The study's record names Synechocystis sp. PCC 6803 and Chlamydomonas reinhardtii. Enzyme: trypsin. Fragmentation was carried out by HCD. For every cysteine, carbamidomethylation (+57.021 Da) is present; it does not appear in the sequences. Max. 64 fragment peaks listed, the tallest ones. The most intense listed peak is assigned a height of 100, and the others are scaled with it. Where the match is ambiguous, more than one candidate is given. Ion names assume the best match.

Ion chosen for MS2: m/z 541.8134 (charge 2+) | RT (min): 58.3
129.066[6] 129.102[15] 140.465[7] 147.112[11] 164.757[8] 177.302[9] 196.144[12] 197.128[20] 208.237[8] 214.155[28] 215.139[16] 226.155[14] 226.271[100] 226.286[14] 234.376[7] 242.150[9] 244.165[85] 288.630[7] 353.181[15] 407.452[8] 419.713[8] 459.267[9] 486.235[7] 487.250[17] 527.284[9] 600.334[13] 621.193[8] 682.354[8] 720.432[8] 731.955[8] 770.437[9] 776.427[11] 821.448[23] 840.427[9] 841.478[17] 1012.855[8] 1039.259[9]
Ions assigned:
147.112  y1 +K
244.165  y2 +P
487.250  y5 +GAD
600.334  y6 +I
770.437  y8 +GL
841.478  y9 +A
242.150  b2 +QI
129.102  y1-H2O
226.155  y2-H2O
353.181  b4-NH3
821.448  b9-H2O
214.155  a2
Plausible peptides:
1. QIAGLIGADPK | 0.99
Molecular formula: C48H83N13O15 | Precursor error: -0.8 ppm | Source protein: cysteine desulfurase (CHLRE_02g146250v5, A0A2K3E3W0) | Organism: Chlamydomonas reinhardtii | Measured neutral mass: 1081.612 Da | Stretches of unproven order: Q1-I2, G4-L5, G7-D9